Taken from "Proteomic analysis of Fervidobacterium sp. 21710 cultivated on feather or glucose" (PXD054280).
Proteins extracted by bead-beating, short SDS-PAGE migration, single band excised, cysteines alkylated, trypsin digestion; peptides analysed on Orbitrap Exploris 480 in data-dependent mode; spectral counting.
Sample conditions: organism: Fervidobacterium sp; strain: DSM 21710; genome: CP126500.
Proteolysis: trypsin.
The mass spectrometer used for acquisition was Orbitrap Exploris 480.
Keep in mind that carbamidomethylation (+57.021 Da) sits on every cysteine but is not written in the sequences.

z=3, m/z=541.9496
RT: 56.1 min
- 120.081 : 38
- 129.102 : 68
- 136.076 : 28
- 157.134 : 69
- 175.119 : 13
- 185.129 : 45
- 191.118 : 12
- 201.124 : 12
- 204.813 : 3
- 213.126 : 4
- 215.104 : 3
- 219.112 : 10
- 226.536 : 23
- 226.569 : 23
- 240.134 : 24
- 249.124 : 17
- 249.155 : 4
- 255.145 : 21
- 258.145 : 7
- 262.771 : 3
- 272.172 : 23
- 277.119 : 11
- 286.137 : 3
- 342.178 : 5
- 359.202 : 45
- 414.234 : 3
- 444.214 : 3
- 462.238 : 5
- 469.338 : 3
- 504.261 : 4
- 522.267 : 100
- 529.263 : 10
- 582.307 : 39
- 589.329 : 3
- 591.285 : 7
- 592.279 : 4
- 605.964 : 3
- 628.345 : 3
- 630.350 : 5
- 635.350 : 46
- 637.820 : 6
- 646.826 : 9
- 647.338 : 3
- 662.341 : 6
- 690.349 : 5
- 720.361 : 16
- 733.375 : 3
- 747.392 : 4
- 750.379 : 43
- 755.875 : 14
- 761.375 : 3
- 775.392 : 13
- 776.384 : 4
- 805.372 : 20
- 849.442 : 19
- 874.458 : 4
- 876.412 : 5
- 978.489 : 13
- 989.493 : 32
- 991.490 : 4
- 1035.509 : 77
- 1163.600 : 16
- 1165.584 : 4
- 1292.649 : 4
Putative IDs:
  LAFEKGEVDIYSPR, confident
PTMs: none; Formula: C74H114N18O23; Calculated monoisotopic mass: 1622.8304 Da; Mass error: -2.1 ppm; Cleavages seen: 13 of 13; Order taken from the database: none
Explained peaks:
| m/z | ion |
|---|---|
| 175.119 | y1 |
| 272.172 | y2 |
| 359.202 | y3 |
| 522.267 | y4 |
| 635.350 | y5 |
| 750.379 | y6 |
| 849.442 | y7 |
| 978.489 | y8 |
| 1035.509 | y9 |
| 1163.600 | y10 |
| 582.307 | y10 2+ |
| 1292.649 | y11 |
| 646.826 | y11 2+ |
| 720.361 | y12 2+ |
| 755.875 | y13 2+ |
| 185.129 | b2 |
| 589.329 | b5 |
| 775.392 | b7 |
| 874.458 | b8 |
| 989.493 | b9 |
| 255.145 | y2-NH3 |
| 342.178 | y3-NH3 |
| 504.261 | y4-H2O |
| 637.820 | y11-H2O 2+ |
| 628.345 | b6-H2O |
| 157.134 | a2 |
| 191.118 | internal-AF-CO |
| 215.104 | internal-VD |
| 219.112 | internal-AF |
| 240.134 | internal-EK-H2O |
| 249.124 | internal-FE-CO |
| 258.145 | internal-EK |
| 277.119 | internal-FE |
| 286.137 | internal-GEV |
| 414.234 | internal-KGEV |
| 120.081 | imm(F) |
| 136.076 | imm(Y) |